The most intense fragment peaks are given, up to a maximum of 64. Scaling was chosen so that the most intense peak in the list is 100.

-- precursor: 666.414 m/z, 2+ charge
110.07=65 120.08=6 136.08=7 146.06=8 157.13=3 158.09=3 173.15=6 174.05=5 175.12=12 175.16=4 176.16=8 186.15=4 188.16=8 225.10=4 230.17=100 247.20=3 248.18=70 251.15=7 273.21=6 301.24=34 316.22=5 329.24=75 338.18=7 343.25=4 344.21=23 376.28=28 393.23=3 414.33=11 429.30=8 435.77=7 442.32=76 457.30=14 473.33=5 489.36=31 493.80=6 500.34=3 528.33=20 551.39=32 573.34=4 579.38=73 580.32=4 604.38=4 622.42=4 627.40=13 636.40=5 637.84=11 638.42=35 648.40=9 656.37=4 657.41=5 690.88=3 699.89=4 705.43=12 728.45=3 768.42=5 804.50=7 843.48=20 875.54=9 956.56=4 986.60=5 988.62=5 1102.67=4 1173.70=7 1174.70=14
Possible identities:
#1 [TMT6plex]-NLAVTDIK[TMT6plex] - high, 99%
Modified residues: a TMT 6/10/11-plex tag on the N-terminus and a TMT 6/10/11-plex tag on K8
Calculated monoisotopic mass: 1330.8226 Da
Explained intensity: 32%
Cleavages seen: 7 of 7
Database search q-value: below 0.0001
Taxon: Equus caballus
Order taken from the database: none
Fragment annotation: 376.28 is y1, 489.36 is y2, 604.38 is y3, 705.43 is y4, 804.50 is y5, 875.54 is y6, 988.62 is y7, 344.21 is b1, 457.30 is b2, 528.33 is b3, 627.40 is b4, 728.45 is b5, 843.48 is b6, 956.56 is b7, 316.22 is a1, 429.30 is a2, 500.34 is a3, 657.41 is parent-H2O++, 230.17 is cleaved tag

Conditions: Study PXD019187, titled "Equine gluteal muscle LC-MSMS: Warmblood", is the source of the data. Material from Equus caballus was analysed. Sample conditions: strain: Warmblood; material: gluteus medius muscle; mixed groups: myofibrillar myopathy and control horses in one TMT10 set; extract: RIPA buffer protein extract, tryptic peptides. The enzyme used for digestion was trypsin. Acquisition instrument: Q Exactive HF.